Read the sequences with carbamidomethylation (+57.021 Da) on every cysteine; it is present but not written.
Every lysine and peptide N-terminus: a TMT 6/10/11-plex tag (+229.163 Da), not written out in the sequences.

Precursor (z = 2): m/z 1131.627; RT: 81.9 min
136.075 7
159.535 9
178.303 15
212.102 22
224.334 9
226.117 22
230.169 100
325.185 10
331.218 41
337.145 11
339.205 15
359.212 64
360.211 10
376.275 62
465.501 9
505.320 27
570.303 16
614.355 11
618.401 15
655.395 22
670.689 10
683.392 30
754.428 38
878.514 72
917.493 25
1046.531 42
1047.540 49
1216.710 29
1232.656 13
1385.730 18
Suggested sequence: EPNLAYEPQLPYIEK (confidence 0.99)
Calculated monoisotopic mass: 2261.2349 Da; Protein's organism: Mus musculus; Neutral mass: 2261.239 Da
Peak annotations:
136.08 immonium Y
212.10 internal-PN
226.12 internal-PQ
230.17 intact tag
325.19 internal-PNL
331.22 a1
339.21 internal-PQL
359.21 b1
376.28 y1
505.32 y2
570.30 b3
618.40 y3
655.40 a4
683.39 b4
754.43 b5
878.51 y5
917.49 b6
1046.53 b7
1047.54 b7 M+1
1216.71 y8

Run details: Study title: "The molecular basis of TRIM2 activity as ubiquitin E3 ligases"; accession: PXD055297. The study covers Homo sapiens and Mus musculus. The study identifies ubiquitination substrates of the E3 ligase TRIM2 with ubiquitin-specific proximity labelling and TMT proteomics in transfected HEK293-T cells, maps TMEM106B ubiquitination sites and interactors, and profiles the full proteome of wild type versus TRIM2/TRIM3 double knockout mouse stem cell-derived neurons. Sample conditions: method: TMT isobaric labelling, high pH reversed-phase fractionation, nanoLC-MS/MS DDA; fraction: fraction 11. Digestion enzyme: trypsin. Ion dissociation was performed by HCD.